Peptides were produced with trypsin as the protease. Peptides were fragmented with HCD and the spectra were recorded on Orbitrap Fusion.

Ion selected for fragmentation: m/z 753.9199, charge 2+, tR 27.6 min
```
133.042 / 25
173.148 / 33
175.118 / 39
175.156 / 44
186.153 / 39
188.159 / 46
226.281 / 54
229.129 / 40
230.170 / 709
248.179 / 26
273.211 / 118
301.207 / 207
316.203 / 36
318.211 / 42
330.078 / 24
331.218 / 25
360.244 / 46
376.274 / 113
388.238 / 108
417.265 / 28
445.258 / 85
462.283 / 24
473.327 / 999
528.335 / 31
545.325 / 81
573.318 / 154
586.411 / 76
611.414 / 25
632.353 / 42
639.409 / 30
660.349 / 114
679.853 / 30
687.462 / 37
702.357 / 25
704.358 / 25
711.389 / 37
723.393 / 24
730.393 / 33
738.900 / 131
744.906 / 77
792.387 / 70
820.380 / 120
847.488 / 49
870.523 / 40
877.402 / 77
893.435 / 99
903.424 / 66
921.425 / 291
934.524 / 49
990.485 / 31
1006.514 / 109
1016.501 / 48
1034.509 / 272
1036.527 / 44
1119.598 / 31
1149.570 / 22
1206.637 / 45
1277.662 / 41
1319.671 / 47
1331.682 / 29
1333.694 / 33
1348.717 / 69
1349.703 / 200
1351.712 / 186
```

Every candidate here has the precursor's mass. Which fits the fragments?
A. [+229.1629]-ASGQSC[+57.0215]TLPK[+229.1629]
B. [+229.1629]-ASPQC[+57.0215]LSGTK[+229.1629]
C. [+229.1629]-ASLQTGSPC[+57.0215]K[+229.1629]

[+229.1629]-ASGQSC[+57.0215]TLPK[+229.1629], candidate A. The number of matched b and y ions is 16 for A, 5 for B and 6 for C.

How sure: 99%
Peak labels: [(133.042, "immonium C(cam)"), (230.170, "whole tag"), (273.211, "a1"), (301.207, "b1"), (360.244, "a2"), (376.274, "y1"), (388.238, "b2"), (417.265, "a3"), (445.258, "b3"), (473.327, "y2"), (545.325, "a4"), (573.318, "b4"), (586.411, "y3"), (632.353, "a5"), (660.349, "b5"), (687.462, "y4"), (792.387, "a6"), (820.380, "b6"), (847.488, "y5"), (893.435, "a7"), (903.424, "b7-H2O"), (921.425, "b7"), (934.524, "y6"), (1006.514, "a8"), (1016.501, "b8-H2O"), (1034.509, "b8"), (1119.598, "y8"), (1206.637, "y9")]